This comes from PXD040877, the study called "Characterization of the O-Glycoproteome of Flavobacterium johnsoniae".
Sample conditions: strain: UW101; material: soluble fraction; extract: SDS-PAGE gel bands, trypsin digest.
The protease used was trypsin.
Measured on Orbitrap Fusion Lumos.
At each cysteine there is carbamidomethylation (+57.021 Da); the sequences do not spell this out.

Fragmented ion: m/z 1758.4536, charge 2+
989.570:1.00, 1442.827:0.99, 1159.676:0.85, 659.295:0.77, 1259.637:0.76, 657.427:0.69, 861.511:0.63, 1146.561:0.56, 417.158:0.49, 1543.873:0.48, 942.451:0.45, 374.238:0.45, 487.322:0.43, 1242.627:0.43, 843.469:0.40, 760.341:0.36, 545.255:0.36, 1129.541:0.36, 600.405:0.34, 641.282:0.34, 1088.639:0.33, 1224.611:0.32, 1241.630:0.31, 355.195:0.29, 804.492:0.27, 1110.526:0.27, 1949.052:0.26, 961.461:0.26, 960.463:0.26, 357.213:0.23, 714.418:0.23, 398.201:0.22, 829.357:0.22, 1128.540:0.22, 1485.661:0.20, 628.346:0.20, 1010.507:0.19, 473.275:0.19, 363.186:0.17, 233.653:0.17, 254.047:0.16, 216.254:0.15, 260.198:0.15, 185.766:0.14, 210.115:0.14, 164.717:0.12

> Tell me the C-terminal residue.
Lysine, K.

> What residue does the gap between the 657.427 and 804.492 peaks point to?
Measured gap 147.065 versus residue mass 147.068: a match to phenylalanine (F).

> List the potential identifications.
#1 TADEKNTSLSVLPIVGTFVTPSVAVGAGFGLINIK - 99%

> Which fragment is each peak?
989.57 = y10, 1442.83 = y15, 1159.68 = y12, 659.30 = b6, 1259.64 = b12, 657.43 = y6, 861.51 = y8, 1146.56 = b11, 417.16 = b4, 1543.87 = y16, 942.45 = b9-H2O, 374.24 = y3, 487.32 = y4, 1242.63 = b12-NH3, 760.34 = b7, 545.26 = b5, 1129.54 = b11-NH3, 600.41 = y5, 641.28 = b6-H2O, 1088.64 = y11, 1241.63 = b12-H2O, 355.20 = int(PSVA), 804.49 = y7, 961.46 = b9 isotope, 960.46 = b9, 357.21 = y3-NH3, 829.36 = b8-H2O, 1128.54 = b11-H2O, 260.20 = y2

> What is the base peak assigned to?
Identity of m/z 989.570: y10 - the last 10 residues (GAGFGLINIK), charge 1+.

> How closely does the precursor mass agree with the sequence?
The theoretical m/z is 1758.4716, which gives an error of -10.2 ppm.